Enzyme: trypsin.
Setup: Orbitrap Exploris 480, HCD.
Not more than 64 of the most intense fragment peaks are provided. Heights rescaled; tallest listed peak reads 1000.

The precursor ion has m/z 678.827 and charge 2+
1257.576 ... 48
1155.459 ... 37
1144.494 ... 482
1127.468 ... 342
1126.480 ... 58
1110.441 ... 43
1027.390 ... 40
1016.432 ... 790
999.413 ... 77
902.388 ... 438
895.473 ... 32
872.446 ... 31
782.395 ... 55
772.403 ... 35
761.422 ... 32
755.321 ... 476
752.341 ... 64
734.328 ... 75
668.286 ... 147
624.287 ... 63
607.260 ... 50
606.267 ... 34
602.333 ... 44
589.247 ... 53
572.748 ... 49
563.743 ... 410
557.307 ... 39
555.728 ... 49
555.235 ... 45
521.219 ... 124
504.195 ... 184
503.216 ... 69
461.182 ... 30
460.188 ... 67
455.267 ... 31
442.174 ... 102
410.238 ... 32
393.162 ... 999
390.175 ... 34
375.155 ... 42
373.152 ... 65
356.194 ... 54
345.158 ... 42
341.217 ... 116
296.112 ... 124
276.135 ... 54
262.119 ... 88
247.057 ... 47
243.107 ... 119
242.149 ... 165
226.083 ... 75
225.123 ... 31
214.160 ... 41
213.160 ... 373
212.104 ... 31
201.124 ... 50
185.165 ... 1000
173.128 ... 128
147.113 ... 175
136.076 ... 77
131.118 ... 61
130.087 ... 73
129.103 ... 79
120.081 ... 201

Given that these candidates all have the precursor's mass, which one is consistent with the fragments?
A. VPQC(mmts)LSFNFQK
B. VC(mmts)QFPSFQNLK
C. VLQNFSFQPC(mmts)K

Option C. Per candidate, the matched b and y ions number 2 for A, 2 for B and 14 for C.

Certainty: 99%
Peaks accounted for: 185.165 (a2); 393.162 (y3); 1016.432 (y8); 1144.494 (y9); 755.321 (y6); 902.388 (y7); 563.743 (y9-H2O²⁺); 213.160 (b2); 1127.468 (y9-NH3); 120.081 (immonium F); 504.195 (y4-NH3); 147.113 (y1); 242.149 (LQ internal); 668.286 (y5); 296.112 (y2); 521.219 (y4); 243.107 (QN internal); 341.217 (b3); 262.119 (NF internal); 129.103 (y1-H2O); 999.413 (y8-NH3); 130.087 (y1-NH3); 1126.480 (y9-H2O); 356.194 (LQN internal); 276.135 (FQ internal); 572.748 (y9²⁺); 1257.576 (y10); 247.057 (PC(mmts) internal); 602.333 (b5); 390.175 (QNF internal)